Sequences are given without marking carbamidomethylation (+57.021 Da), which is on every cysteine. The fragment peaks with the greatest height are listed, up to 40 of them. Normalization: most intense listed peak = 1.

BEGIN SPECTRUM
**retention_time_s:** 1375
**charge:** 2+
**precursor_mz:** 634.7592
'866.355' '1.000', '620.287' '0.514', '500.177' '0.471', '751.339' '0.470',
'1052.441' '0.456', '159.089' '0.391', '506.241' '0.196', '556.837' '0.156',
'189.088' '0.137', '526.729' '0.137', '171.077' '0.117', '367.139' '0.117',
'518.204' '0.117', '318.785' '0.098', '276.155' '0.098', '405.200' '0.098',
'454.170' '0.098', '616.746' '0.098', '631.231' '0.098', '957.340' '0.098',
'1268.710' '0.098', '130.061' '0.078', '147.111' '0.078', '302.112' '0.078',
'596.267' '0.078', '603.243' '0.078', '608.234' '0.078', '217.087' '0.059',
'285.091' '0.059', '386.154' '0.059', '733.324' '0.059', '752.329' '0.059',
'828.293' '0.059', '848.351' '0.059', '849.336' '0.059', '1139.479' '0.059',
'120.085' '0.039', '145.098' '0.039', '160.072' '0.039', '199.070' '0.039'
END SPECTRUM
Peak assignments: 147.111 is y1 | 276.155 is y2 | 405.200 is y3 | 506.241 is y4 | 620.287 is y5 | 751.339 is y6 | 866.355 is y7 | 1052.441 is y8 | 526.729 is y8^2 | 1139.479 is y9 | 733.324 is y6-H2O | 848.351 is y7-H2O | 849.336 is y7-NH3 | 518.204 is y8-NH3^2 | 199.070 is b2-H2O | 500.177 is b4-H2O | 189.088 is a2 | 302.112 is WD internal | 159.089 is immonium W
Peptide: ESWDMNTEEK
Posterior probability: 0.99
Modified residues: none; Molecular formula: C52H77N13O22S; Monoisotopic mass: 1267.5027 Da; Precursor error: +0.9 ppm; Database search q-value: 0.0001

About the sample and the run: The sample derives from Actinidia chinensis. Extracellular vesicles (pollensomes) were isolated from the medium of kiwi pollen germinated in vitro and profiled by proteomics. The aim was to characterise the vesicle proteome and its markers such as ALIX homolog. Recorded for this sample: material: extracellular vesicles from pollen; treatment: germinated pollen; medium: germination medium (10% sucrose, boric acid, calcium nitrate). Proteins were proteolysed with trypsin. For these measurements the instrument was TripleTOF 6600.